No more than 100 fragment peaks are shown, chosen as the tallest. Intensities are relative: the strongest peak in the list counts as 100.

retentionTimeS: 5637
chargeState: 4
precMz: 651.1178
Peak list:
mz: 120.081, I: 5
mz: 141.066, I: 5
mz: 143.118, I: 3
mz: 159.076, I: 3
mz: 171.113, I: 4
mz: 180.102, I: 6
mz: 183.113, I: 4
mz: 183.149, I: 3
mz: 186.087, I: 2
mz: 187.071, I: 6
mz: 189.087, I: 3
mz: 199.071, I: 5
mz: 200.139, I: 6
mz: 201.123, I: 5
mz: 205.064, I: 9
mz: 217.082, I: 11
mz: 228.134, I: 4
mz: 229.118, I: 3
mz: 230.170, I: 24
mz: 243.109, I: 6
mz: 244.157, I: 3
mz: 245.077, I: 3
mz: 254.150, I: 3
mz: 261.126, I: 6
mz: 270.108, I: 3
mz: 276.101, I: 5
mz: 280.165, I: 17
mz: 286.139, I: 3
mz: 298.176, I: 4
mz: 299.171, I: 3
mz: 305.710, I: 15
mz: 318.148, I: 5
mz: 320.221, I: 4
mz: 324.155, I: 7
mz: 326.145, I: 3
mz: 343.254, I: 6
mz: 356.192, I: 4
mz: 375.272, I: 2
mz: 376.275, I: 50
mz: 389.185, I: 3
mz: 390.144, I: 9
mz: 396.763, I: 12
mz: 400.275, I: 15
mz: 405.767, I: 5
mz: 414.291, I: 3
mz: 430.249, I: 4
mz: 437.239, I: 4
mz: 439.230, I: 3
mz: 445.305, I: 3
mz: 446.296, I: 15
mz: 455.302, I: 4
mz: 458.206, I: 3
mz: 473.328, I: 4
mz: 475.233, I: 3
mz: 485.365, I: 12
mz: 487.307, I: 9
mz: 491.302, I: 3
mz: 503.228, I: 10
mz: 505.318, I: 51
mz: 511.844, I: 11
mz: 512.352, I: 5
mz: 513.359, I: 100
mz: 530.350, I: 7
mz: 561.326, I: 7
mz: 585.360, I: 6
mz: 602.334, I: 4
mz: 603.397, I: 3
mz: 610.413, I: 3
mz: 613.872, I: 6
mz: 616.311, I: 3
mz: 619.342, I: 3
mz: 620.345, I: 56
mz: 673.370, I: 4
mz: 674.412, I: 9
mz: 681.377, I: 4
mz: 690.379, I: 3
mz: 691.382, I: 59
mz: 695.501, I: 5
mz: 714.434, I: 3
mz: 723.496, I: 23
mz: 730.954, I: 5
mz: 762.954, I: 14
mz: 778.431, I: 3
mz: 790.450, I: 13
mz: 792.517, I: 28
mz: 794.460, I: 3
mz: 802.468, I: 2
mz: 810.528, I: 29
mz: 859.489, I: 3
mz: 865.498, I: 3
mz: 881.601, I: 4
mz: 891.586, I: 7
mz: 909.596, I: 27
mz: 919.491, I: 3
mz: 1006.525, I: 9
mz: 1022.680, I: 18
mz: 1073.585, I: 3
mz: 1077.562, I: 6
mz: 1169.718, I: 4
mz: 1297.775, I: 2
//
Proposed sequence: (+229.16)-LGIPISVLM(+15.99)GANIASEVADEK(+229.16) - secure
Modified residues: a TMT 6/10/11-plex tag on the N-terminus, oxidation on M9 and a TMT 6/10/11-plex tag on K21
Monoisotopic mass: 2600.4501 Da
Cleavages seen: 18 of 20
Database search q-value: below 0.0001
Source protein: Glycerol-3-phosphate dehydrogenase [NAD(+)] (GPD1, A0A3Q2HV72)
Precursor neutral mass: 2600.442 Da
Order not fixed by the main ion series: G10-A11, N12-I13
Fragment annotation:
mz,ion
141.066,int AS-H2O
143.118,int GI-CO
159.076,int AS
171.113,int GI
183.113,int IS-H2O
186.087,int AN
187.071,int AD
189.087,int SE-CO
199.071,int SE-H2O
200.139,int NI-CO
201.123,int IS
205.064,int M(+15.99)G
217.082,int SE
228.134,int NI
229.118,int EV
230.170,cleaved tag
243.109,int GAN
244.157,y(2)-H2O^2+
245.077,int DE
261.126,int LM(+15.99)
276.101,int M(+15.99)GA
280.165,int PIS-H2O
286.139,int VAD
298.176,int PIS
299.171,int ANI
318.148,int LM(+15.99)G
343.254,b(1)
356.192,int GANI
376.275,y(1)
389.185,int LM(+15.99)GA
390.144,int M(+15.99)GAN
400.275,b(2)
485.365,a(3)
487.307,y(2)-H2O
505.318,y(2)
513.359,b(3)
602.334,y(3)-H2O
610.413,b(4)
620.345,y(3)
673.370,y(4)-H2O
691.382,y(4)
695.501,a(5)
723.496,b(5)
790.450,y(5)
792.517,b(6)-H2O
810.528,b(6)
881.601,a(7)
891.586,b(7)-H2O
909.596,b(7)
919.491,y(6)
1006.525,y(7)
1022.680,b(8)
1077.562,y(8)
1169.718,b(9)
1297.775,b(11)

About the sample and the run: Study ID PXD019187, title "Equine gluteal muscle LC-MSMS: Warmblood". The sample originates from Equus caballus. Recorded for this sample: strain: Warmblood; material: gluteus medius muscle; mixed groups: myofibrillar myopathy and control horses in one TMT10 set; extract: RIPA buffer protein extract, tryptic peptides. Proteolysis was carried out with trypsin. The mass spectrometer used for acquisition was Q Exactive HF.